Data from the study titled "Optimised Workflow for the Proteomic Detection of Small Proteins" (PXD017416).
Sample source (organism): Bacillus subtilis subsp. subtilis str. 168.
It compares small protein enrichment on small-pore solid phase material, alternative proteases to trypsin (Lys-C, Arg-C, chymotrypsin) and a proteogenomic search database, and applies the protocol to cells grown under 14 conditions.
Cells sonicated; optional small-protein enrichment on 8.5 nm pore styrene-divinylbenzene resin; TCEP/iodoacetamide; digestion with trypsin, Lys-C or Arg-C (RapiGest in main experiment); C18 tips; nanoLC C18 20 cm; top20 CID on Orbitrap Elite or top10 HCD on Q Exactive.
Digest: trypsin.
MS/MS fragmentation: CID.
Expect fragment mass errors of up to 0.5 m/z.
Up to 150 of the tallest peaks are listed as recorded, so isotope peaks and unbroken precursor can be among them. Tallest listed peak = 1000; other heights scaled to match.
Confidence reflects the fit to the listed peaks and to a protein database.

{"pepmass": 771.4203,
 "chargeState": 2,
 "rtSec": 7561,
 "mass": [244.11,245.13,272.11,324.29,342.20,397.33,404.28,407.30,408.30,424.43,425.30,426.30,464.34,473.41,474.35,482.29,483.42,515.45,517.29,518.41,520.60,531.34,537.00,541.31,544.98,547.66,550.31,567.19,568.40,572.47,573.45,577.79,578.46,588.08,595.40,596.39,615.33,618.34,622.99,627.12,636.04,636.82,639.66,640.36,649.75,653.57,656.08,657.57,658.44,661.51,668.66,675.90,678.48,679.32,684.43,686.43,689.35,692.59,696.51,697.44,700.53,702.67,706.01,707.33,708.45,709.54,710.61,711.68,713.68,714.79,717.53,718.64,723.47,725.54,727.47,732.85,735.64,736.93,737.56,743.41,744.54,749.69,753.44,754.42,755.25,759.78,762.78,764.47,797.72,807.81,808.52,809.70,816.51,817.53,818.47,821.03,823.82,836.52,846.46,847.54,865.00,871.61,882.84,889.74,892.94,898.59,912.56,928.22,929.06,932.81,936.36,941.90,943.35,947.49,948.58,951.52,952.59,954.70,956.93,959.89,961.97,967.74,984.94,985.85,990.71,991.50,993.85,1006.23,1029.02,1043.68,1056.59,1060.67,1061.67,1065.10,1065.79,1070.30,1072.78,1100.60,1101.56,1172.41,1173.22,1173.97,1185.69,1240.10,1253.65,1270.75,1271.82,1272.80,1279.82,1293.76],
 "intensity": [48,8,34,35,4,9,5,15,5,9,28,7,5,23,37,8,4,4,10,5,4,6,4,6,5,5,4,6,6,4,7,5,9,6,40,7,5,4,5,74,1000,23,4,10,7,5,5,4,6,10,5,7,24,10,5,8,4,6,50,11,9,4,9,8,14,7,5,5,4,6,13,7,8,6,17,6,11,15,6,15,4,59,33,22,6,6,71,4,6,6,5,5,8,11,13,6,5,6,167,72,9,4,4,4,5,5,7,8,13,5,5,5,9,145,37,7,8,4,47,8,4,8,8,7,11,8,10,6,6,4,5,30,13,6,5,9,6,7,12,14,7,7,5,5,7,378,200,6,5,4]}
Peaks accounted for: 244.11 is a2; 272.11 is b2; 474.35 is y9(2+); 595.40 is b5; 596.39 is b5 iso1; 636.04 is y12(2+); 678.48 is b6-H2O; 679.32 is b6-H2O iso1; 696.51 is b6; 697.44 is b6 iso1; 846.46 is y8; 847.54 is y8 iso1; 947.49 is y9; 948.58 is y9 iso1; 1060.67 is y10; 1061.67 is y10 iso1; 1270.75 is y12; 1271.82 is y12 iso1
Candidates:
1. [+57.0215]-TLPLLTPMSEVAGR [35%]
2. something unlisted [65%]